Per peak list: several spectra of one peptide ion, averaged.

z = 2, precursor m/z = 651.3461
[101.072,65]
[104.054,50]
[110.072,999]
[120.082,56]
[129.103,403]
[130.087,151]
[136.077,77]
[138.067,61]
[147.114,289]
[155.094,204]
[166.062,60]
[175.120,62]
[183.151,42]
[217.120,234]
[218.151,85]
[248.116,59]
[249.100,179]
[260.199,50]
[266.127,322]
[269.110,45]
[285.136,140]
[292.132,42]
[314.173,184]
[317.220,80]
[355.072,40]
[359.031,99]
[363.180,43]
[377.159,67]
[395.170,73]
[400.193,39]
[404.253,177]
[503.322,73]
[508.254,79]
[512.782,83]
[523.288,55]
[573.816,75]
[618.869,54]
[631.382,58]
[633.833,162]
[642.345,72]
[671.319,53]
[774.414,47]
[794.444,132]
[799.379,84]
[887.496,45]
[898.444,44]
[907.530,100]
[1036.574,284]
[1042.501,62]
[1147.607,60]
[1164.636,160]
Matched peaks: 101.072 -> imm Q; 110.072 -> imm H; 129.103 -> y1-H2O; 130.087 -> y1-NH3; 136.077 -> imm Y; 147.114 -> y1; 248.116 -> b2-H2O; 249.100 -> b2-NH3; 260.199 -> y2; 266.127 -> b2; 292.132 -> internal-YQ; 317.220 -> y3; 377.159 -> b3-H2O; 395.170 -> b3; 400.193 -> b6++; 404.253 -> y4; 503.322 -> y5; 508.254 -> b4; 573.816 -> y10-H2O++; 631.382 -> y6; 642.345 -> prec-H2O++; 671.319 -> b5; 794.444 -> y7; 799.379 -> b6; 898.444 -> b7; 907.530 -> y8; 1036.574 -> y9; 1042.501 -> b9; 1147.607 -> y10-NH3; 1164.636 -> y10
Candidates:
#1 HQEIYQVSGLK, probability 99%
Formula: C58H92N16O18 | Share of listed intensity explained: 70% | Cleavages seen: 10 of 10 | Residues whose order the peaks leave open: none

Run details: Species: Escherichia coli. Fragmentation by HCD.